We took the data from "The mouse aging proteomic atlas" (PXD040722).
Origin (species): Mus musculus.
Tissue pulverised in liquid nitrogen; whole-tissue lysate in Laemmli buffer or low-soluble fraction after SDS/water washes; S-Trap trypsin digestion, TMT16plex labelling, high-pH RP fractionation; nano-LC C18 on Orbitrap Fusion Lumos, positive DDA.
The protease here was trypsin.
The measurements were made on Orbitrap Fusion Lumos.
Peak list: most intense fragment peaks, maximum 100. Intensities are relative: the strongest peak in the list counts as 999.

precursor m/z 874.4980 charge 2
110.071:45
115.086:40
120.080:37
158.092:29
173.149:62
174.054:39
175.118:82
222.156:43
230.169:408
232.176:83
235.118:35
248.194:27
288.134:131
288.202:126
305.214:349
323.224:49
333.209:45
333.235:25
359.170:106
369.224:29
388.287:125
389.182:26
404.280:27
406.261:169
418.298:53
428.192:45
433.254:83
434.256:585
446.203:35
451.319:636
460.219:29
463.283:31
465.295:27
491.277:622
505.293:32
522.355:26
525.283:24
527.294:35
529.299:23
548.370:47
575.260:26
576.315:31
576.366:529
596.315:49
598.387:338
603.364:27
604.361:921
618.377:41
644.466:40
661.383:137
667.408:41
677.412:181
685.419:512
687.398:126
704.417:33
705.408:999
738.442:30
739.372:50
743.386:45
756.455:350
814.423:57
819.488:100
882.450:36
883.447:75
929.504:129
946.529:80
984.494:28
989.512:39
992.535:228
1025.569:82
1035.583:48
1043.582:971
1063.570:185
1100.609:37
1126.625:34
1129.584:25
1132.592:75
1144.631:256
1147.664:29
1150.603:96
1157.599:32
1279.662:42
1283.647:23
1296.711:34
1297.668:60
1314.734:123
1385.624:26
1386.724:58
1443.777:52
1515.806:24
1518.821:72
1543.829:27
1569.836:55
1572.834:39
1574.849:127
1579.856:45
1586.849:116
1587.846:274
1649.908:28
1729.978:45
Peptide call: [TMTpro]-EGITPW[Trp->Kynurenin]ASFK[TMTpro]
Confidence: 0.90
PTMs: a TMTpro tag on the N-terminus, oxidation to kynurenine on W6 and a TMTpro tag on K10
Elemental formula: C69[13C]14H128N14[15N]4O22
Theoretical neutral mass: 1746.9802 Da
Backbone bonds with an ion: 9 of 9
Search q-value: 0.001
Protein match: A-kinase anchor protein 12 (Akap12, Q9WTQ5)
Protein positions: 591-600
Organism: Mus musculus
Order taken from the database: none
Assigned peaks: b4 = 705.408 | y6 = 1043.582 | b3 = 604.361 | y1 = 451.319 | b2 = 491.277 | b1 = 434.256 | a3 = 576.366 | y3 = 685.419 | y4 = 756.455 | cleaved tag = 305.214 | y2 = 598.387 | y7 = 1144.631 | b6 = 992.535 | b7 = 1063.570 | a4 = 677.412 | a1 = 406.261 | int PW[Trp->Kynurenin] = 288.134 | y5-NH3 = 929.504 | b4-H2O = 687.398 | y9 = 1314.734 | int PW[Trp->Kynurenin]A = 359.170 | b8 = 1150.603 | y6-H2O = 1025.569 | y5 = 946.529 | b8-H2O = 1132.592 | b9 = 1297.668 | a7 = 1035.583 | b9-H2O = 1279.662 | y3-H2O = 667.408 | imm. F = 120.080 | int PW[Trp->Kynurenin]AS = 446.203 | y7-H2O = 1126.625 | a2 = 463.283 | y4-H2O = 738.442 | int TPW[Trp->Kynurenin]A = 460.219 | int TPW[Trp->Kynurenin] = 389.182